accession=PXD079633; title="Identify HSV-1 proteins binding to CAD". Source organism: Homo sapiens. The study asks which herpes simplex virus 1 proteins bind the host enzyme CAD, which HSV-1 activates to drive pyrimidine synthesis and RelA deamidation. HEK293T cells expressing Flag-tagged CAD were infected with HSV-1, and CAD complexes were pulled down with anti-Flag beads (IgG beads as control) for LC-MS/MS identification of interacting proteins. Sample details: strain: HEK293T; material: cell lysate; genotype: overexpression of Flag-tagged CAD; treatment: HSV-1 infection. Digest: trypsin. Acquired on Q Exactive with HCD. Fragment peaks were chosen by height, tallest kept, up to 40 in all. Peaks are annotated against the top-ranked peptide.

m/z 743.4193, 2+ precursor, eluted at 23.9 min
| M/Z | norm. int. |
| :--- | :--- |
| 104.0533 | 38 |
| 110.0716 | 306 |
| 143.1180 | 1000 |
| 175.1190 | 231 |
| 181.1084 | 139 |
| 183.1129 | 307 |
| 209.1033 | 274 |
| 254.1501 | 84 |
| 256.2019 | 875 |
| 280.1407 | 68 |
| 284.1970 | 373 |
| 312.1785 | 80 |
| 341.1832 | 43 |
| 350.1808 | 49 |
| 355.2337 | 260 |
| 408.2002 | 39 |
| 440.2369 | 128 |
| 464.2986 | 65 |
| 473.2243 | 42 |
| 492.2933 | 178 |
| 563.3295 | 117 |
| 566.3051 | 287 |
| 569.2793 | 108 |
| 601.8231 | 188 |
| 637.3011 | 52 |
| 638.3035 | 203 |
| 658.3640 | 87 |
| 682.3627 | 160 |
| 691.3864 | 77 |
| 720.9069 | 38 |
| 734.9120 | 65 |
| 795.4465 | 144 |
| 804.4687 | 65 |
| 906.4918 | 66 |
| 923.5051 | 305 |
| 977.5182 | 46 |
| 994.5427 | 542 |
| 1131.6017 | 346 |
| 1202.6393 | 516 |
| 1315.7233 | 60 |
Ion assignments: 175.12: y1 +R | 312.18: y2 +H | 440.24: y3 +Q | 569.28: y4 +E | 682.36: y5 +L | 795.45: y6 +L | 923.51: y7 +Q | 994.54: y8 +A | 1131.60: y9 +H | 566.31: y9(2+) | 1202.64: y10 +A | 601.82: y10(2+) | 1315.72: y11 +I | 658.36: y11(2+) | 284.20: b2 +[+57.0215]-II | 355.23: b3 +A | 492.29: b4 +H | 563.33: b5 +A | 691.39: b6 +Q | 804.47: b7 +L | 977.52: y8-NH3 | 143.12: a1 | 256.20: a2 | 464.30: a4 | 181.11: internal-AH-CO | 209.10: internal-AH | 280.14: internal-AHA | 408.20: internal-AHAQ | 110.07: imm. H
Matches: {"[+57.0215]-IIAHAQLLEQHR": "highly likely"}
Mods: carbamidomethylation on the N-terminus; Formula: C65H108N22O18; Error: +1.9 ppm; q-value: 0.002; From protein: Multifunctional protein CAD (CAD, P27708); Organism: Homo sapiens